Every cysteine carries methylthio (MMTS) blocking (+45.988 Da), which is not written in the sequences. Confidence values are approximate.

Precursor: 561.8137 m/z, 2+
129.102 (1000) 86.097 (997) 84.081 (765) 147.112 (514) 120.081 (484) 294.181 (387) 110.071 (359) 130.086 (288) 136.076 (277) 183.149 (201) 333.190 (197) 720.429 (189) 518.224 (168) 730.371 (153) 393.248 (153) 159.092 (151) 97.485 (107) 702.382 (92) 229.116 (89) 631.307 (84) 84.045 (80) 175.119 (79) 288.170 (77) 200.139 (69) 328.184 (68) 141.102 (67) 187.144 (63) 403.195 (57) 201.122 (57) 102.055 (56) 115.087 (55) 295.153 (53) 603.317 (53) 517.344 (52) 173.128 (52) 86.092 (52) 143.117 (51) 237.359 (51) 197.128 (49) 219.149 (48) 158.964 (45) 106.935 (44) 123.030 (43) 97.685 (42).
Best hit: (pyro)-QYKDLVVFK
ID confidence: near certain
PTMs: cyclisation to pyroglutamate on the N-terminus
Elemental formula: C55H83N11O14
Error: +0.7 ppm
Bond coverage: 6 of 8
Precursor neutral mass: 1121.613 Da
Marked peaks: y1 147.112, y2 294.181, y3 393.248, y6 720.429, b3 403.195, b4 518.224, b5 631.307, b6 730.371, y1-H2O 129.102, y1-NH3 130.086, a1 84.045, a6 702.382, internal-DL-CO 201.122, internal-DL 229.116, internal-DLV 328.184, imm(K-NH3) 84.081, imm(L/I) 86.097, imm(F) 120.081, imm(Y) 136.076

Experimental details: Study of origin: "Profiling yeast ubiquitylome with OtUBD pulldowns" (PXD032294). The sample analysed here came from Saccharomyces cerevisiae. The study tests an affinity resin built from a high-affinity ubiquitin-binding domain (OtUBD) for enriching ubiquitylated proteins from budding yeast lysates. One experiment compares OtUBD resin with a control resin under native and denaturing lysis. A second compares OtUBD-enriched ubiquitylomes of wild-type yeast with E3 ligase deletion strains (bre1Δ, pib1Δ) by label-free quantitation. Recorded for this sample: material: whole cell lysate, affinity pulldown eluate; medium: YPD; time: mid-exponential phase. Protease for the digest: trypsin. Which instrument? Q Exactive.